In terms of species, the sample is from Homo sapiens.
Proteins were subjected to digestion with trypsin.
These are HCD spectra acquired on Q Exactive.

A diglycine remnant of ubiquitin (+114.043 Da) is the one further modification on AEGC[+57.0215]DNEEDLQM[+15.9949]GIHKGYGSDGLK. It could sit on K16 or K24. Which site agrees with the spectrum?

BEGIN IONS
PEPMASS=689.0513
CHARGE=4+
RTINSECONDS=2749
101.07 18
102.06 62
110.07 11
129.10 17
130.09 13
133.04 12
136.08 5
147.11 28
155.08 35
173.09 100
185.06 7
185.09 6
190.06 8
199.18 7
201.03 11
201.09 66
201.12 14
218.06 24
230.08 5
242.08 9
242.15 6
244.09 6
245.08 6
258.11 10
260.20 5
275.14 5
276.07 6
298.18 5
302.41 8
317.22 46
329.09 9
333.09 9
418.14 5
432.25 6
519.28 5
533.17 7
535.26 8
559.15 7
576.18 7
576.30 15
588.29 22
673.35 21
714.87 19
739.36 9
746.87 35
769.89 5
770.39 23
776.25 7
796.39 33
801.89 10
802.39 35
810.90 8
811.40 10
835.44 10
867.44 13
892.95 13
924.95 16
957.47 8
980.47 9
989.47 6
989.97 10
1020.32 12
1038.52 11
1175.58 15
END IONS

The ions y1 at 147.11, y3 at 317.22 and y8 at 796.39 fit K16 and not K24. Modification site K16, peptide AEGC[+57.0215]DNEEDLQM[+15.9949]GIHK[+114.0429]GYGSDGLK.

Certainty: 99%
Explained peaks: 101.07 -> Q immonium, 102.06 -> E immonium, 110.07 -> H immonium, 129.10 -> y1-H2O, 130.09 -> y1-NH3, 133.04 -> C(cam) immonium, 136.08 -> Y immonium, 147.11 -> y1, 173.09 -> a2, 190.06 -> int. GC[+57.0215]-CO, 201.09 -> b2, 218.06 -> int. GC[+57.0215], 230.08 -> int. DN, 242.15 -> int. LQ, 244.09 -> int. NE, 245.08 -> int. ED, 258.11 -> b3, 260.20 -> y2, 276.07 -> int. C[+57.0215]D, 317.22 -> y3, 333.09 -> int. GC[+57.0215]D, 418.14 -> b4, 432.25 -> y4, 519.28 -> y5, 533.17 -> b5, 576.30 -> y6, 588.29 -> y10^2, 673.35 -> y12^2, 714.87 -> y13-CH4SO^2, 739.36 -> y7, 746.87 -> y13^2, 776.25 -> b7, 796.39 -> y8, 801.89 -> y14-H2O^2, 802.39 -> y14-NH3^2, 810.90 -> y14^2, 811.40 -> y14^2 M+1, 835.44 -> y15-CH4SO^2, 867.44 -> y15^2, 892.95 -> y16-CH4SO^2, 924.95 -> y16^2, 957.47 -> y17-CH4SO^2, 980.47 -> y17-H2O^2, 989.47 -> y17^2, 989.97 -> y17^2 M+1, 1020.32 -> b9, 1038.52 -> y9, 1175.58 -> y10